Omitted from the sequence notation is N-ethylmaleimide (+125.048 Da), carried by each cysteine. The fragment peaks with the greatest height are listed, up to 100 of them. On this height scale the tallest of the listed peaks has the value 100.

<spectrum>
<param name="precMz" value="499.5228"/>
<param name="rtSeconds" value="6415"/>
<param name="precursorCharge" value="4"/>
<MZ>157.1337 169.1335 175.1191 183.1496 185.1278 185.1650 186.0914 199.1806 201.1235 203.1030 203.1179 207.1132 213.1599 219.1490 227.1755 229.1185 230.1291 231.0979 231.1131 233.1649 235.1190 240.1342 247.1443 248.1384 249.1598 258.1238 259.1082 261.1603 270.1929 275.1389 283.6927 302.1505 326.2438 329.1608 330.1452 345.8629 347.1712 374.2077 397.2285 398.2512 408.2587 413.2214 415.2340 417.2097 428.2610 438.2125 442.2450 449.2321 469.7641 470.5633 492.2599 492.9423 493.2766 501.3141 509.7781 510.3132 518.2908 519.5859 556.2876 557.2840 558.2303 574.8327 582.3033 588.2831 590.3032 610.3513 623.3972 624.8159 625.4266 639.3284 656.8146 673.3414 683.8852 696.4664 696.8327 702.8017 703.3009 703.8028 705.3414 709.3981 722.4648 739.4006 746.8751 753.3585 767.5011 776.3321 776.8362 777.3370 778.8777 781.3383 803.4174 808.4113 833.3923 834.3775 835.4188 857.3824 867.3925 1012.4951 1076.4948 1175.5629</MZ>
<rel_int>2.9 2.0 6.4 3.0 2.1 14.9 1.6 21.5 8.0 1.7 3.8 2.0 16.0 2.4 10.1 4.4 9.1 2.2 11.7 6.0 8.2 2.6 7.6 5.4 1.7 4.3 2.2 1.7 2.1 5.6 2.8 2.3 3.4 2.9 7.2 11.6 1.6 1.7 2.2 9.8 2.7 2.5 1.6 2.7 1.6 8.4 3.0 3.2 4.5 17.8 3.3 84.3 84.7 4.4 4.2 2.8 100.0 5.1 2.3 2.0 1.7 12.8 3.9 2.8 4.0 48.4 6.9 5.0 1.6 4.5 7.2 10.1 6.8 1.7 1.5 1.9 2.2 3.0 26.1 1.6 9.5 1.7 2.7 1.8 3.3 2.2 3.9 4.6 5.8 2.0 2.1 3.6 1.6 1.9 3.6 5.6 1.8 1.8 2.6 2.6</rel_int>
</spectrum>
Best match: ILVLFPHVNEGHFAVM[Oxidation]R (confident, 99%)
Mods: oxidation on M16
Elemental formula: C93H143N25O22S
Theoretical neutral mass: 1994.0560 Da
Backbone bonds with an ion: 12 of 16
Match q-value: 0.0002
Observed mass: 1994.062 Da
Order not fixed by the main ion series: N9-E10, A14-M16
Ion assignments:
610.3513 → b11(2+)
705.3414 → y12(2+)
199.1806 → a2
470.5633 → y12(3+)
227.1755 → b2
673.3414 → y12-CH4SO(2+)
438.2125 → y11(3+)
656.8146 → y11(2+)
175.1191 → y1
778.8777 → y13(2+)
519.5859 → y13(3+)
624.8159 → y11-CH4SO(2+)
639.3284 → y5
590.3032 → y15(3+)
835.4188 → y14(2+)
326.2438 → b3
492.2599 → y4
588.2831 → y10(2+)
417.2097 → y7(2+)
746.8751 → y13-CH4SO(2+)
1076.4948 → y9
1175.5629 → y10
556.2876 → y10-CH4SO(2+)
803.4174 → y14-CH4SO(2+)
557.2840 → y14(3+)
1012.4951 → y9-CH4SO
428.2610 → y4-CH4SO
696.8327 → y12-NH3(2+)

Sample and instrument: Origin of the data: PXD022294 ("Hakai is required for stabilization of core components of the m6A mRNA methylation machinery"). Species of origin: Drosophila melanogaster. S2R+ cells depleted by dsRNA over 6 days, MG132 for 6 h before RIPA lysis; SILAC heavy/light lysates mixed 1:1, in-gel trypsin digestion, C18 StageTips; LC-MS/MS on Q Exactive Plus, MaxQuant quantification. Experimental condition: strain: S2R+; material: cells; silac mix: Hakai knockdown (heavy) vs lacZ control knockdown (light), forward. Proteins were cut into peptides with trypsin. Fragmentation was carried out by HCD, with Q Exactive Plus as the instrument.